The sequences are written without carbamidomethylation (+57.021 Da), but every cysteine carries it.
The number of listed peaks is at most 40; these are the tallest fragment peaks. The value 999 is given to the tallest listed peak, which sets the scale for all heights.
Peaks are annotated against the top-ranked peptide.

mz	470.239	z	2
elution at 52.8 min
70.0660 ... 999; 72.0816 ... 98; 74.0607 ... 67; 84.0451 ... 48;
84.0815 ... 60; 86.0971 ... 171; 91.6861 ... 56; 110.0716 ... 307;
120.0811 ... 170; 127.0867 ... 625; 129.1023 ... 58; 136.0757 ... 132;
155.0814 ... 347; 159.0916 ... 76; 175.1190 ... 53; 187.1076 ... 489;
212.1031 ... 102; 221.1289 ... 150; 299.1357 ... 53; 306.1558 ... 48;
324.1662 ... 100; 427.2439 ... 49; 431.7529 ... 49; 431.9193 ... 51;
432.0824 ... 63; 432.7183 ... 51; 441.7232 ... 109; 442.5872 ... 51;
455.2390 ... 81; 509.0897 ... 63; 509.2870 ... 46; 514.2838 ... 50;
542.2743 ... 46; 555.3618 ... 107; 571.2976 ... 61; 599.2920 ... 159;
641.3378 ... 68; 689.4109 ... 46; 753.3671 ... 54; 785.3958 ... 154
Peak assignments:
187.1076	y(2)
324.1662	y(3)
641.3378	y(6)
785.3958	y(8)
441.7232	y(9)^2
155.0814	b(2)
212.1031	b(3)
299.1357	b(4)
753.3671	b(8)
306.1558	y(3)-H2O
432.7183	y(9)-H2O^2
127.0867	a(2)
455.2390	int GFLH
70.0660	Imm-P
86.0971	Imm-L/I
110.0716	Imm-H
120.0811	Imm-F
Plausible peptides:
1) GPGSGFLHPA [firm]
PTMs: none; Monoisotopic mass: 938.4610 Da; Share of listed intensity explained: 71%; Bond coverage: 6 of 9; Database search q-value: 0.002; Source protein: CCR4-NOT transcription complex subunit 4 (CNOT4, O95628); Organism: Homo sapiens; Precursor neutral mass: 938.463 Da; Specificity: one end was not made by the enzyme; Residues whose order the peaks leave open: G5-L7, P9-A10

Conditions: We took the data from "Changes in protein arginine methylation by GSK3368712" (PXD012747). Material from Homo sapiens was analysed. Urea lysis, reduction, alkylation, trypsin digestion, C18 desalting; immunoaffinity enrichment (MethylScan) with mono-methyl, asymmetric and symmetric dimethyl arginine motif antibodies; STAGE tip cleanup, secondary trypsin digest; label-free LC-MS/MS on Orbitrap Fusion Lumos. Proteins were digested with trypsin. Which fragmentation method? HCD.